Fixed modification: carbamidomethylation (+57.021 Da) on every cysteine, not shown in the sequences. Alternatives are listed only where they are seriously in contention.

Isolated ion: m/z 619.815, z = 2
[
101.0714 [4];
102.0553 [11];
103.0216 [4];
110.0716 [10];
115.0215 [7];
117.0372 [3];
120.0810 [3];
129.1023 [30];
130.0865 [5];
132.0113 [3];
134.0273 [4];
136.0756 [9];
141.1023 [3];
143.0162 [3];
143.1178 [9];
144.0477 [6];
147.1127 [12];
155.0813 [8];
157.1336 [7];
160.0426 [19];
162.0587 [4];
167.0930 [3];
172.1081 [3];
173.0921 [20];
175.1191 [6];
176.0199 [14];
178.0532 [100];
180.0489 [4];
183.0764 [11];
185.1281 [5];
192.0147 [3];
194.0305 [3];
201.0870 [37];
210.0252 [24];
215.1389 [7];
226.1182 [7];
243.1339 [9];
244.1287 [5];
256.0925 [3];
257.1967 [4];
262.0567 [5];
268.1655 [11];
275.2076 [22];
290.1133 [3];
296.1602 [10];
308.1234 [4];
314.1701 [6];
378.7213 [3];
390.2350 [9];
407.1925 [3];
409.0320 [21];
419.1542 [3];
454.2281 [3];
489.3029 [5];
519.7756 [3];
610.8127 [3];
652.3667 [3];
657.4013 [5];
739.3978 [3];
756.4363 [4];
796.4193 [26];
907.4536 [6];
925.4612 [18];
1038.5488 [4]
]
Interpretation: EAIEGSYVDKK - firm
Mods: none
Formula: C54H87N13O20
Cleavages seen: 9 of 10
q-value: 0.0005
Residues whose order the peaks leave open: E1-A2
Ions assigned:
- a1, 102.0553
- y1-H2O, 129.1023
- y1-NH3, 130.0865
- imm(Y), 136.0756
- y1, 147.1127
- a2, 173.0921
- b2-H2O, 183.0764
- b2, 201.0870
- y2-H2O, 257.1967
- y2, 275.2076
- int. GSY-H2O, 290.1133
- b3-H2O, 296.1602
- int. GSY, 308.1234
- b3, 314.1701
- y3, 390.2350
- int. GSYV, 407.1925
- y8-H2O++, 454.2281
- y4, 489.3029
- y9++, 519.7756
- prec-H2O++, 610.8127
- y5, 652.3667
- y6, 739.3978
- y7, 796.4193
- y8-H2O, 907.4536
- y8, 925.4612
- y9, 1038.5488

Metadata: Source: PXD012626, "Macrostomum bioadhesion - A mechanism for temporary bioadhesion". Biological source: Macrostomum lignano. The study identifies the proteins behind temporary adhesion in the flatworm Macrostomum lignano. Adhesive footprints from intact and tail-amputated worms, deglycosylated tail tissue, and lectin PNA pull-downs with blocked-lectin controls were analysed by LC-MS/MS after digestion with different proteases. The protease here was trypsin. Fragmentation: HCD; instrument: Q Exactive.